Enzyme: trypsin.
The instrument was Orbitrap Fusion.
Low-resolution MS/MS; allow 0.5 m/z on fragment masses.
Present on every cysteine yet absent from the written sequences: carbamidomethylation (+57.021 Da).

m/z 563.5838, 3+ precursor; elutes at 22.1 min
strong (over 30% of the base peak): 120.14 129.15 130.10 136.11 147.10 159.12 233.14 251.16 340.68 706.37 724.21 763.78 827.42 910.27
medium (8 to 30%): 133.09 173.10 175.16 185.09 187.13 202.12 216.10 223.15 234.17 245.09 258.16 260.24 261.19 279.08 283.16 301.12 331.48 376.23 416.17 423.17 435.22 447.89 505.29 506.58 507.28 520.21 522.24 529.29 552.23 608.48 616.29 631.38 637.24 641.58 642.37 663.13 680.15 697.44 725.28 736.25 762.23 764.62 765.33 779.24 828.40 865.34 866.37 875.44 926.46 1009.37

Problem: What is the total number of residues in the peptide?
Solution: Peptide length = 14 residues.

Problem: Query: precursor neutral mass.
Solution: 1687.730 Da [(m/z − 1.00728) × 3].

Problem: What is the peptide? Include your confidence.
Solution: CPGLHDVWGDEFEK
Match probability: 99%
Alternative assignments: none

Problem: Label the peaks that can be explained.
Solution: 129.15 (y1-H2O), 147.10 (y1), 120.14 (F immonium), 724.21 (y6), 159.12 (W immonium), 340.68 (b6²⁺), 910.27 (y7), 283.16 (b5²⁺), 552.23 (y4), 1009.37 (y8), 680.15 (b6), 423.17 (y3), 725.28 (y6+i), 258.16 (b2 or y2-H2O), 779.24 (b7), 505.29 (y8²⁺), 631.38 (y10²⁺)

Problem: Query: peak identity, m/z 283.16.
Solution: The peak at m/z 283.16 belongs to b5²⁺, i.e. the first 5 residues (CPGLH), charge 2+.

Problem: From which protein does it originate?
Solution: Ribonucleoside-diphosphate reductase large subunit (RnrL, P48591, Drosophila melanogaster), residues 367 to 380.

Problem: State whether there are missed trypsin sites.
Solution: None present.